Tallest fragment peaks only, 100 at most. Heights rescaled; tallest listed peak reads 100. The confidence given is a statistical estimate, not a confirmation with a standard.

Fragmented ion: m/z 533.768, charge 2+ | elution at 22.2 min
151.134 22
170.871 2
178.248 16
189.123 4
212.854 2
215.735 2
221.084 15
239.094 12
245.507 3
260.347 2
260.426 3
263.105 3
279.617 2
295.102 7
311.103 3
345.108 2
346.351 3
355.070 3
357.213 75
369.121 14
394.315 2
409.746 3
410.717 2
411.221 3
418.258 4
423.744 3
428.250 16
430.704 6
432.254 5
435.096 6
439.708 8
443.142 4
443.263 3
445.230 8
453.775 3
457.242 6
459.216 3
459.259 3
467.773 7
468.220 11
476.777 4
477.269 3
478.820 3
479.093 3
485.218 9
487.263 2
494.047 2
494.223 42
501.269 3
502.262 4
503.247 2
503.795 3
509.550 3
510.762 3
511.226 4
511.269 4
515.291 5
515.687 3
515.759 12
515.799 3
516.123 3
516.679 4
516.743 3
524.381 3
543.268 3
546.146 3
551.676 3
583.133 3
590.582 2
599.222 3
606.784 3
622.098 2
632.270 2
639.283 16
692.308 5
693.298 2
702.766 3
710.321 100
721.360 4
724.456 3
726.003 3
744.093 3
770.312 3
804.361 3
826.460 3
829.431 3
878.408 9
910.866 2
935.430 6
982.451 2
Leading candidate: THQGSGAAPAGI
Confidence: 90%
Close rivals: none found
PTMs: none
Formula: C44H71N15O16
Matched intensity: 42%
Bonds covered: 5 of 11
From protein: Apoptosis-associated speck-like protein containing a CARD (PYCARD, Q9ULZ3)
Measured neutral mass: 1065.521 Da
Identified fragments: y2 at 189.123, y4 at 357.213, y5 at 428.250, b5 at 511.226, b7 at 639.283, b8 at 710.321, b10 at 878.408, b10++ at 439.708, b11 at 935.430, b11++ at 468.220, b8-H2O at 692.308, b8-NH3 at 693.298, b10-H2O++ at 430.704, b11-H2O++ at 459.216

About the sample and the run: Sample species: Homo sapiens. Recorded for this sample: material: CD34-enriched hematopoietic progenitor cells from mobilized blood; clinical group: benign (no hematological malignancy); extract: HLA class I peptides (W6/32 immunoaffinity); method: nano-LC-MS/MS, Orbitrap Fusion Lumos, CID, positive. Enzyme: none (no digestion step). Fragmentation = CID.